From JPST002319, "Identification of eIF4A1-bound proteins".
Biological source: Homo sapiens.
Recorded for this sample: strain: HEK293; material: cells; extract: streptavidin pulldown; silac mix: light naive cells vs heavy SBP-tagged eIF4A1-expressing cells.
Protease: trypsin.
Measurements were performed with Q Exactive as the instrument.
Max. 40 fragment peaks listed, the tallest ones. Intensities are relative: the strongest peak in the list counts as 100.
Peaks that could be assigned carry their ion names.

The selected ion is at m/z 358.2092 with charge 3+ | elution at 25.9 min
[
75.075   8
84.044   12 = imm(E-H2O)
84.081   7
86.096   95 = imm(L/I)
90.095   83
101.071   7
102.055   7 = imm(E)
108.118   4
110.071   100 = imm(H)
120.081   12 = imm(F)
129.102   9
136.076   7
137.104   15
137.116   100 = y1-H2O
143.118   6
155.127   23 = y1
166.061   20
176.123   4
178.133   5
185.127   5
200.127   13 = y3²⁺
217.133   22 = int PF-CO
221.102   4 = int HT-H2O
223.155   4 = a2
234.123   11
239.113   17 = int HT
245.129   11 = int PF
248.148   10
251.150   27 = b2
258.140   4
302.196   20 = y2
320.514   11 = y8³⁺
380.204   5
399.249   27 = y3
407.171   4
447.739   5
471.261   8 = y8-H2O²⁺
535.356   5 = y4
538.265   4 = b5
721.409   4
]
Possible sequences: {"IHTGEK[Label:13C(6)15N(2)]PFK[Label:13C(6)15N(2)]": "confident, 99%"}
Formula: C37[13C]12H77N9[15N]4O13 | Calculated mass: 1071.6048 Da | Bonds covered: 6 of 8 | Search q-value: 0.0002 | Observed mass: 1071.606 Da | Residues the ladder does not order: T3-E5